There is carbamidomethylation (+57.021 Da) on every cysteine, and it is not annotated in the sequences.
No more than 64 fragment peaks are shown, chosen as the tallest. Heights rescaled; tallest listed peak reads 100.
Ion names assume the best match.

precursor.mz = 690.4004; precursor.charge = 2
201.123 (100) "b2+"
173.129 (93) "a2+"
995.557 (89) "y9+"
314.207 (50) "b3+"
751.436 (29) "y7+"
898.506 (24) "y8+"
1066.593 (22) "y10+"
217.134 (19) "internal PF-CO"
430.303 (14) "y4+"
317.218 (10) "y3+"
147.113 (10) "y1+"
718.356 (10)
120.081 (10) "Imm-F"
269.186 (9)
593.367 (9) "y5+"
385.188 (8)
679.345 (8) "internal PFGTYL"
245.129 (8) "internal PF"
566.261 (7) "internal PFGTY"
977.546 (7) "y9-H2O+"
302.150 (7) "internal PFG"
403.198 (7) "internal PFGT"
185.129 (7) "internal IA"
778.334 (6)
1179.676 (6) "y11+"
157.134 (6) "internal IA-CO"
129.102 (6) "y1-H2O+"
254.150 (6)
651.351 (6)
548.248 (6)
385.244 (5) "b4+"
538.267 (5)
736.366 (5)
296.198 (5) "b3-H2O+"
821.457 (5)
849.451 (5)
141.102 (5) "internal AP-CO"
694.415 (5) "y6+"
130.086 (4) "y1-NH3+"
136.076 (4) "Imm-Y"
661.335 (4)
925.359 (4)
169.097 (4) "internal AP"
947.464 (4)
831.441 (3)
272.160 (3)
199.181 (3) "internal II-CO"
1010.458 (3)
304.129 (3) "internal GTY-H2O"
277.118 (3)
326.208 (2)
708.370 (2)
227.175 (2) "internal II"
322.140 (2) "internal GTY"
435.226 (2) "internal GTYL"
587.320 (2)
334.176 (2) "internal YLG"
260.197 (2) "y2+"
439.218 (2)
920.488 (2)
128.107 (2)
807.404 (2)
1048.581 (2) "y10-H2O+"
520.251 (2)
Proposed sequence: SIIAPFGTYLGIK [99%]
Chemical formula: C67H106N14O17
Calculated monoisotopic mass: 1378.7860 Da
Mass error: +0.2 ppm
Share of listed intensity explained: 84%
Bonds covered: 11 of 12
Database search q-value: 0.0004
Precursor neutral mass: 1378.786 Da
Order not fixed by the main ion series: S1-I2

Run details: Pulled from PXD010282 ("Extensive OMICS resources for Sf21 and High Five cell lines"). Species in the dataset: Spodoptera frugiperda and Trichoplusia ni. Conditions of this sample: strain: Sf21; material: cells; extract: tryptic peptides, high pH reversed-phase prefractionated; method: MaxQuant Andromeda peak list, HCD FTMS. Protease: trypsin. The peak lists were processed by MaxQuant, which moves fragments of known charge to their 1+ m/z.